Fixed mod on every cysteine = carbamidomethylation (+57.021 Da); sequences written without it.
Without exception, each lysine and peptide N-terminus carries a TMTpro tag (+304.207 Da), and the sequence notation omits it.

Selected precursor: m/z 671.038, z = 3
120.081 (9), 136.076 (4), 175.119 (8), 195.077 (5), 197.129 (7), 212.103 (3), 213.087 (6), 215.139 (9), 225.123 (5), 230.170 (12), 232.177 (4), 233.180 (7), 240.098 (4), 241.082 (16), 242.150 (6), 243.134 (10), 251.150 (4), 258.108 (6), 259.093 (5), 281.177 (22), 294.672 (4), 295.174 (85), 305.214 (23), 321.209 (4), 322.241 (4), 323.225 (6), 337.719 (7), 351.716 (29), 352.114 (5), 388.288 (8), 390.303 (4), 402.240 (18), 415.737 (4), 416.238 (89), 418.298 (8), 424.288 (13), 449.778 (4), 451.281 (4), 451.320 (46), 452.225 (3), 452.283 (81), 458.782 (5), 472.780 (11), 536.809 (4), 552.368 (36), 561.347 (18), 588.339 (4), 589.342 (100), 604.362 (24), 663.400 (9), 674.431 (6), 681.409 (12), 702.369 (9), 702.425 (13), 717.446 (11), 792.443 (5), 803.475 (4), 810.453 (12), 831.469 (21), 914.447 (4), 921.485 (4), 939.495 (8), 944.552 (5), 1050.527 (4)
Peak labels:
y1	451.320
y2	552.368
y3	681.409
y4	810.453
y5	939.495
b1	452.283
b2	589.342
b2++	295.174
b3	702.425
b3++	351.716
b4	831.469
b4++	416.238
b5	944.552
b5++	472.780
b6++	536.809
y3-H2O	663.400
y4-H2O	792.443
y5-H2O	921.485
y6-NH3	1050.527
a1	424.288
a2	561.347
a3	674.431
a4	803.475
int(LE-CO)	215.139
int(LE-H2O)	225.123
int(QE-H2O)	240.098
int(EE-H2O)	241.082
int(IQ)	242.150
int(LE)	243.134
int(HL)	251.150
int(QE)	258.108
int(EE)	259.093
imm. F	120.081
whole tag	305.214
Best hit: FHLEIQEEETK (prob. 0.99)
Mods: only the fixed ones; Molecular formula: C78[13C]14H145N17[15N]4O28; Bonds covered: 10 of 10; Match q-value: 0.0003; From protein: Vasoactive intestinal polypeptide receptor 2 (Vipr2, P35000); Location: 26-36; Organism: Rattus norvegicus; Neutral mass: 2010.092 Da; Residues the ladder does not order: none

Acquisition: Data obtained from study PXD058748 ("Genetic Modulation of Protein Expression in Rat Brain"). Taxon: Rattus norvegicus. Conditions of this sample: material: whole brain. The proteins had been digested by trypsin. Spectra were recorded on Orbitrap Fusion using HCD fragmentation.